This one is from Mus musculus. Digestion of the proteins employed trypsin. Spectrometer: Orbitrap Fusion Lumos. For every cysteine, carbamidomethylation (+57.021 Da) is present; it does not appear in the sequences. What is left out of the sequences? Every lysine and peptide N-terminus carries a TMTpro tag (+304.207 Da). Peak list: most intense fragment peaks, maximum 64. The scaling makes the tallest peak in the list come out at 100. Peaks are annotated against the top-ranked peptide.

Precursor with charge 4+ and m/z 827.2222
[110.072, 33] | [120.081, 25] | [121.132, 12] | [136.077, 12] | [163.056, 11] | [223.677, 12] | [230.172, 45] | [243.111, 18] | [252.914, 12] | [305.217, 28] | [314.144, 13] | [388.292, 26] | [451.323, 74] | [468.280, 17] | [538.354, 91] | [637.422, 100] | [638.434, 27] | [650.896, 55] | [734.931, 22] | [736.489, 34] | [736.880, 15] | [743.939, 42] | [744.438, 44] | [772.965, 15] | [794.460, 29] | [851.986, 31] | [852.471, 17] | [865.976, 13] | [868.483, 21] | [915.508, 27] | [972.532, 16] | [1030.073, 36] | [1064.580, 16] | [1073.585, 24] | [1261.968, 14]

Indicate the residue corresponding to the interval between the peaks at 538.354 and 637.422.
gap=99.068; residue=valine (V); residue mass=99.068

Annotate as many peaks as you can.
637.422 y3+ | 538.354 y2+ | 451.323 y1+ | 650.896 b6++ | 744.438 b7++ M+1 | 743.939 b7++ | 736.489 y4+ | 794.460 b8++ | 305.217 whole tag | 915.508 b10++ | 734.931 b7-H2O++ | 868.483 b5+ | 243.111 int(NQ) | 468.280 b1+ | 136.077 imm(Y)

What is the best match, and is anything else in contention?
YTALDKWTNQLNSLNQAVVSK (prob. 0.99)

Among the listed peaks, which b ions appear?
b1, b5, b6, b7, b8 and b10.